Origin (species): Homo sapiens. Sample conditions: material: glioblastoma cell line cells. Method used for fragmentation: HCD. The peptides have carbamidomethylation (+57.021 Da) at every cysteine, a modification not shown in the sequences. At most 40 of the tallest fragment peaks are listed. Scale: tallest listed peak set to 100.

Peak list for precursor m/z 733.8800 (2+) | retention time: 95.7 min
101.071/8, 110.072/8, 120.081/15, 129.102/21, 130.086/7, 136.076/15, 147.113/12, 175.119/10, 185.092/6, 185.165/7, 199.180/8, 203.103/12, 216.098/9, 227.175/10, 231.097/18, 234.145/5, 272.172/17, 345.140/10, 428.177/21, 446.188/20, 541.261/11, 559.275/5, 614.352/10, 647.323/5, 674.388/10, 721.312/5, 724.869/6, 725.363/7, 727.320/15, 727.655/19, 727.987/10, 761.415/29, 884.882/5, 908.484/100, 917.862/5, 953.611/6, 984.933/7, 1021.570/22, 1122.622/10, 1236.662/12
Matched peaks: y1 +R 175.119, y2 +P 272.172, y6 674.388, y7 +S 761.415, y8 +F 908.484, y9 +I 1021.570, y10 +T 1122.622, y11 +N 1236.662, b2 +TE 231.097, b3 +N 345.140, b4 +T 446.188, b5 +I 559.275, b4-H2O 428.177, b5-H2O 541.261, a2 203.103, parent-H2O 2+ 724.869, parent-NH3 2+ 725.363, internal-NT 216.098, imm F 120.081
Top hit: TENTIFSSTTLPR
Match confidence: 0.99
Chemical formula: C63H103N17O23
Explained intensity: 64%
Bonds covered: 8 of 12
Protein's organism: Homo sapiens
Precursor neutral mass: 1465.745 Da
Residues whose order the peaks leave open: T1-E2, S8-L11